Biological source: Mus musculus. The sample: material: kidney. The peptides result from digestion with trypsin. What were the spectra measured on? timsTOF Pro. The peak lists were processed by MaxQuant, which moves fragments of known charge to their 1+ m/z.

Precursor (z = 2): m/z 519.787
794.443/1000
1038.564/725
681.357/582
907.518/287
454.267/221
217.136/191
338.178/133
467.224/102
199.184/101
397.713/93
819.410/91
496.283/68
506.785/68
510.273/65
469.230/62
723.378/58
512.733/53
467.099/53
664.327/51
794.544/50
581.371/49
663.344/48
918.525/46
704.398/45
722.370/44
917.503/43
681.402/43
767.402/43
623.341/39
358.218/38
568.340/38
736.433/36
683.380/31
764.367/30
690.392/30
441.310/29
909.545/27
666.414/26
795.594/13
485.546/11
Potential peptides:
1) MIIK(+86.04)EYR - 0.45
2) MLLK(+86.04)EYR - 0.45
These differ only by I and L, which have the same mass.
Observed mass: 1037.559 Da
Assigned peaks, taking the likeliest candidate:
338.18	y2
467.22	y3
681.36	y4
794.44	y5
907.52	y6
454.27	y6(2+)
358.22	b3
663.34	y4-18
664.33	y4-17
683.38	b5-18
217.14	a2
1038.56	prec
441.31	int(IIK(+86.04))